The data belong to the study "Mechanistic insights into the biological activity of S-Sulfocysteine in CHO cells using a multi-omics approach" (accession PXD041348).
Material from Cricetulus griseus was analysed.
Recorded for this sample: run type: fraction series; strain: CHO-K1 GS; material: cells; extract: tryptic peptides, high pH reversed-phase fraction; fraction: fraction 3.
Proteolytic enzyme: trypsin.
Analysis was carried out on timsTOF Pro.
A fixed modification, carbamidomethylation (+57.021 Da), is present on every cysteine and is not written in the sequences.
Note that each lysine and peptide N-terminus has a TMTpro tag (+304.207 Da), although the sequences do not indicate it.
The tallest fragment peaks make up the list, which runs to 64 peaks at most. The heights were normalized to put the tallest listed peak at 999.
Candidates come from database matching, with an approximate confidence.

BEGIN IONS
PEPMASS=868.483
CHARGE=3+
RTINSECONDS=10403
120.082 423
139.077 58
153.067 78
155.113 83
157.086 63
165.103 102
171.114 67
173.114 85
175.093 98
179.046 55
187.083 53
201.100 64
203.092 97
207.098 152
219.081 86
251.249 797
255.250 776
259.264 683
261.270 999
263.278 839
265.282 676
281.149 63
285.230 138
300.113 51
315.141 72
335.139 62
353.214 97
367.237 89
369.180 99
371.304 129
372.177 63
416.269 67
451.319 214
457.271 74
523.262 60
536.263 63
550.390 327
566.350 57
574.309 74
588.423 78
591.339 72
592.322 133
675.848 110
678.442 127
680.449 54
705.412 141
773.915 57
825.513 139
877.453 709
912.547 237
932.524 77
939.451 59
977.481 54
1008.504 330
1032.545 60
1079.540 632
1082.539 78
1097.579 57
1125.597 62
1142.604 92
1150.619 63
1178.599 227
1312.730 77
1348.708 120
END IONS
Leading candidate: EGTIGDMAVLGITESFQVK (secure)
Matched intensity: 33%; Bonds covered: 13 of 18; Protein: T-complex protein 1 subunit beta (Cct2, G3HZ42); Location: 482-500; Species: Cricetulus griseus
Assigned peaks: 451.319 y1, 550.390 y2, 678.442 y3, 825.513 y4, 912.547 y5, 1312.730 y9, 592.322 b3, 705.412 b4, 877.453 b6, 1008.504 b7, 1079.540 b8, 1178.599 b9, 1348.708 b11, 1125.597 y7-NH3, 574.309 b3-H2O, 120.082 immonium F